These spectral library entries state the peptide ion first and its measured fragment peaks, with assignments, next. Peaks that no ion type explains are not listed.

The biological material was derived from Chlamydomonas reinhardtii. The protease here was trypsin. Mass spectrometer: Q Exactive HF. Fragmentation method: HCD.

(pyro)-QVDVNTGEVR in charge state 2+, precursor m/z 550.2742
158.093 13 y_1-NH3
175.119 47 y_1
183.113 25 a_2
211.108 19 b_2
274.188 42 y_2
326.135 27 b_3
403.230 8 y_3
425.205 9 b_4
460.251 34 y_4
561.297 36 y_5
657.327 21 y_6-H2O
658.311 42 y_6-NH3
675.340 100 y_6
Estimated confidence: 0.99

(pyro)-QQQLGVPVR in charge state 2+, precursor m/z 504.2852
158.091 4 y_1-NH3
169.132 4 internal VP-CO
175.118 35 y_1
197.128 11 internal VP
212.102 8 a_2
214.153 4 internal QL-CO
222.086 10 b_2-H2O
223.070 3 b_2-NH3
240.097 42 b_2
242.147 3 internal QL
257.122 9 internal QQ
340.161 5 a_3
351.130 23 b_3-NH3
353.226 6 y_3-H2O
354.212 21 y_3-NH3
368.155 80 b_3
371.239 90 y_3
464.212 3 b_4-NH3
470.308 10 y_4
481.238 10 b_4
527.328 100 y_5
538.260 10 b_5
640.413 31 y_6
751.449 5 y_7-NH3
768.470 9 y_7
Estimated confidence: 0.99

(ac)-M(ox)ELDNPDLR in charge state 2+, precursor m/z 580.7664
162.058 13 a_1
175.119 33 y_1
185.092 8 internal PD-CO
190.053 99 b_1
213.086 5 internal PD
230.077 6 internal DN
255.096 16 b_2-CH4SO
288.202 100 y_2
319.095 26 b_2
403.230 5 y_3
500.279 28 y_4
548.766 4 precursor-CH4SO 2+
614.323 43 y_5
729.349 44 y_6
842.428 25 y_7
953.458 7 y_8-H2O
954.454 7 y_8-NH3
971.475 47 y_8
Estimated confidence: 0.99

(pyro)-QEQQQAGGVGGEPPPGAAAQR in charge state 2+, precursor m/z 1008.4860
241.082 3 b_2
257.124 7 internal QQ
368.157 4 internal EQQ-H2O
369.140 12 b_3
374.215 5 y_3
385.181 3 internal QQQ
386.166 4 internal EQQ
497.199 9 b_4
608.231 5 b_5-NH3
625.256 25 b_5
678.291 4 b_6-H2O
696.286 25 b_6
753.315 6 b_7
767.415 4 y_8
810.330 7 b_8
847.448 3 y_9-NH3
864.467 100 y_9
993.506 4 y_10
1050.528 5 y_11
1107.560 33 y_12
1206.623 6 y_13
1263.641 6 y_14
1320.655 16 y_15
1391.710 7 y_16
Estimated confidence: 0.99

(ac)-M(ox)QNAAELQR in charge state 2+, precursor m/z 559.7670
162.058 14 a_1
175.118 33 y_1
183.076 22 internal AE-H2O
190.053 100 b_1
201.086 14 internal AE
215.114 8 internal QN-CO
215.139 27 internal EL-CO
242.149 7 internal LQ
243.108 19 internal QN
243.134 80 internal EL
254.113 7 b_2-CH4SO
272.124 6 internal AAE
286.148 12 y_2-NH3
303.177 22 y_2
314.172 58 internal AEL
353.181 9 internal ELQ-H2O
368.155 14 b_3-CH4SO
371.191 30 internal ELQ
416.260 48 y_3
432.154 9 b_3
439.192 9 b_4-CH4SO
503.190 25 b_4
527.293 6 y_4-H2O
527.763 14 precursor-CH4SO 2+
545.303 46 y_4
616.341 77 y_5
687.376 63 y_6
784.395 13 y_7-NH3
801.420 64 y_7
911.468 14 y_8-H2O
912.452 56 y_8-NH3
929.478 90 y_8
Estimated confidence: 0.99